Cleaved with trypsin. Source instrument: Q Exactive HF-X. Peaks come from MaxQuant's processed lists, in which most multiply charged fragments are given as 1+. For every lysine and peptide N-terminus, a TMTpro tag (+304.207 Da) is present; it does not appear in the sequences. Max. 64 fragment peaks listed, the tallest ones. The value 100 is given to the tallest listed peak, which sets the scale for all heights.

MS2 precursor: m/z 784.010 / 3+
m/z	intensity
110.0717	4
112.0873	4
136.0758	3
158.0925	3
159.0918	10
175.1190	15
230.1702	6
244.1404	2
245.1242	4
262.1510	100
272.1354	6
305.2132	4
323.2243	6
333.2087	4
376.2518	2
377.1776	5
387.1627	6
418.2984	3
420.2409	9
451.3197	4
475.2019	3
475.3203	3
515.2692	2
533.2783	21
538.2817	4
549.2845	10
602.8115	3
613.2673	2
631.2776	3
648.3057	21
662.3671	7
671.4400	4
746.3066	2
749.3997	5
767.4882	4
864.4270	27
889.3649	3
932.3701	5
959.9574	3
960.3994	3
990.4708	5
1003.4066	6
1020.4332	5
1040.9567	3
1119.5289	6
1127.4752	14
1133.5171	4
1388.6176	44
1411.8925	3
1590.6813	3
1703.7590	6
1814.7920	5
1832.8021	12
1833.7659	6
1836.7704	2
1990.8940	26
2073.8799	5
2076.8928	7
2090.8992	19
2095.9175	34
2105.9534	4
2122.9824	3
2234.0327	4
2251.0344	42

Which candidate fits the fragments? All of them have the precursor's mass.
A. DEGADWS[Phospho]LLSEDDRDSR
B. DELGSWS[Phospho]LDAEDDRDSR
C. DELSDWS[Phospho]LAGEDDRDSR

The answer is C. Counting the matched b and y ions gives 7 for A, 8 for B and 13 for C.

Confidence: 99%
Annotated peaks: 262.1510: y2, 1388.6176: y12-98, 864.4270: b5, 1990.8940: b15-98, 533.2783: y4, 648.3057: y5, 175.1190: y1, 1832.8021: y16-98, 549.2845: b2, 159.0918: immonium W, 420.2409: b1, 662.3671: b3, 1119.5289: b7-98, 387.1627: int. DDR, 272.1354: int. DR, 1703.7590: y15-98, 1003.4066: y9-17, 932.3701: y8-17, 1020.4332: y9, 377.1776: y3, 749.3997: b4, 1133.5171: y10, 245.1242: y2-17, 305.2132: whole tag, 112.0873: immonium R-17, 475.2019: y8^2, 158.0925: y1-17, 1590.6813: y14-98, 631.2776: y5-17, 244.1404: y2-18, 746.3066: y6-17, 515.2692: y4-18